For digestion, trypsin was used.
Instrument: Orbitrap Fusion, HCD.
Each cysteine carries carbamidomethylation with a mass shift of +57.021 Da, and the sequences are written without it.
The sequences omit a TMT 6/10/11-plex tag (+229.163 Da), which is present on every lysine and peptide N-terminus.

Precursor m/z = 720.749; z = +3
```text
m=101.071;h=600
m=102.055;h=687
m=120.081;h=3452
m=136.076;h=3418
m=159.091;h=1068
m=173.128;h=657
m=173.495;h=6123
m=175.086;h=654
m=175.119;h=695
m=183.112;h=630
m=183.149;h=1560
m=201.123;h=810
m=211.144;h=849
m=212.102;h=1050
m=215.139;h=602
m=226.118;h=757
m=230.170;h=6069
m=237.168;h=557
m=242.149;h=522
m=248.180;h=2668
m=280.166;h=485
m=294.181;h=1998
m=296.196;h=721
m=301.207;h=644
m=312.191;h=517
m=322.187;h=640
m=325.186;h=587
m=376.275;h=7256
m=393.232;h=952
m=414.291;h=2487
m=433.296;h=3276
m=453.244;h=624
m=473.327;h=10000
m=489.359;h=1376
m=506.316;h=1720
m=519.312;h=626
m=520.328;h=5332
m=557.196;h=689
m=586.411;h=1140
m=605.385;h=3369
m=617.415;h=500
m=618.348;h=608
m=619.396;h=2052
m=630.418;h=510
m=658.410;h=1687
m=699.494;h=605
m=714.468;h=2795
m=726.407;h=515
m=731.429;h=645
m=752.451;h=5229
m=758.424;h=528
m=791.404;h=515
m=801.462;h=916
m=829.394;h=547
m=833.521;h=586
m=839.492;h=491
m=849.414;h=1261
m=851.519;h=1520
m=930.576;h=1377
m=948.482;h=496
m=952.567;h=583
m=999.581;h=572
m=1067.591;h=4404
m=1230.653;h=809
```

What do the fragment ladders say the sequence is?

The precursor sits at m/z 720.749 with charge 3+, so the neutral mass is 2159.225 Da.

For the y series, read from the C-terminus and start from water plus a proton (19.018):
y1 376.275: +357.257 = K(+229.16)
y2 433.296: +57.021 = G
y3 520.328: +87.032 = S
y4 619.396: +99.068 = V
y6 833.521: +214.125 = possibly L/I + T
y7 930.576: +97.055 = P
From: last y ion; to: whole peptide (MH+); difference: 1229.66 = a stretch of undetermined residues

From a start of one proton (1.007), the b ions read from the N-terminal end:
b1 393.232: +392.225 = Y with the terminal +229.16
b2 506.316: +113.084 = L/I
b3 605.385: +99.069 = V
b4 752.451: +147.066 = F
b5 851.519: +99.068 = V
b6 952.567: +101.048 = T
b7 1067.591: +115.024 = D
b8 1230.653: +163.062 = Y

From these steps alone: YLVFVTDYP[214.125 Da]VSGK. L = Leu or Ile.

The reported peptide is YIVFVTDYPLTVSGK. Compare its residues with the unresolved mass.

214.125 = LT (calculated 214.132)
Its calculated mass is 2159.228 Da, and the precursor gives 2159.225.

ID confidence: 0.99
Marked peaks:
- 120.08: imm(F)
- 136.08: imm(Y)
- 173.13: int. VT-CO
- 183.11: int. VT-H2O
- 183.15: int. PL-CO
- 201.12: int. VT
- 211.14: int. PL
- 215.14: int. LT
- 230.17: intact tag
- 294.18: int. PLT-H2O
- 312.19: int. PLT
- 376.28: y1
- 393.23: b1
- 433.30: y2
- 506.32: b2
- 520.33: y3
- 605.39: b3
- 619.40: y4
- 752.45: b4
- 833.52: y6
- 851.52: b5
- 930.58: y7
- 952.57: b6
- 1067.59: b7
- 1230.65: b8